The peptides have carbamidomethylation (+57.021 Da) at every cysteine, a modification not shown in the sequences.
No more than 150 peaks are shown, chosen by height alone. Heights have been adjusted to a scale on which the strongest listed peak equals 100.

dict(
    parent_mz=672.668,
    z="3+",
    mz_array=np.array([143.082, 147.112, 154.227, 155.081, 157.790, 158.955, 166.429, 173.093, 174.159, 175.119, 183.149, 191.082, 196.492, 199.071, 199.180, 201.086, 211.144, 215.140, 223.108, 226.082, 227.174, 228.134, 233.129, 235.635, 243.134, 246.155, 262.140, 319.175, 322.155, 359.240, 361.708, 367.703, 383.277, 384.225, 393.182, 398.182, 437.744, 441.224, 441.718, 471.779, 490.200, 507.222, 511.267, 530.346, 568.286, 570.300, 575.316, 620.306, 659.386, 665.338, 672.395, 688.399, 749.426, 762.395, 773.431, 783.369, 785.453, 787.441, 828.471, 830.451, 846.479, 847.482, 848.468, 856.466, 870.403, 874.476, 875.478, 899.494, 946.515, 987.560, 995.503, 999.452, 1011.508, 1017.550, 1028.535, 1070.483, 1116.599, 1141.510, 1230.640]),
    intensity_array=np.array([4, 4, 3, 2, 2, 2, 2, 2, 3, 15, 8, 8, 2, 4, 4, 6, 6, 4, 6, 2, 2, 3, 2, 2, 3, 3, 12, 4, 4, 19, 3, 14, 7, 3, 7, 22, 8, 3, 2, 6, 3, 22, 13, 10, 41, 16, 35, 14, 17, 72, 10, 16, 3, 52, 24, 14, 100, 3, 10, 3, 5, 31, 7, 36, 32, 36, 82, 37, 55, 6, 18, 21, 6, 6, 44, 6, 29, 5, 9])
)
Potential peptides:
* (+26)-AYHIGPPLAAESYLNMDK (high, 90%)
Cleavages seen: 15 of 17 | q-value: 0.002 | From protein: Methylcrotonoyl-CoA carboxylase subunit alpha, mitochondrial (mccc-1, O45430) | Residues: 65-82 | Measured neutral mass: 2014.982 Da
Matched peaks:
internal AA	143.08
y1	147.11
internal GP	155.08
internal AE-CO	173.09
internal PL-CO	183.15
internal AE	201.09
internal PL	211.14
internal LN	228.13
a2	233.13
y2	262.14
y3	393.18
b3	398.18
y4-NH3	490.20
y4	507.22
b4	511.27
b5	568.29
y5	620.31
b6	665.34
b7	762.40
y6	783.37
a8	847.48
y7	870.40
b8	875.48
b9	946.52
y8	999.45
b10	1017.55
y9	1070.48
y10	1141.51

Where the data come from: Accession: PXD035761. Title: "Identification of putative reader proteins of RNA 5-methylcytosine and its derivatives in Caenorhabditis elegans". In terms of species, the sample is from Caenorhabditis elegans. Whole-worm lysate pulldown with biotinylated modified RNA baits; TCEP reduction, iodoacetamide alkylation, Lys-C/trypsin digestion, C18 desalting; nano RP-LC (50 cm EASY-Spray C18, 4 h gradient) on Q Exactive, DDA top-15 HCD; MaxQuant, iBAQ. Experimental condition: material: whole worm lysate, RNA bait pulldown; time: gravid adult; medium: NGM plates with E. coli HB101. Digestion protease: trypsin. Acquisition instrument: Q Exactive. Fragment m/z values are singly charged equivalents where a charge could be assigned, and as recorded otherwise.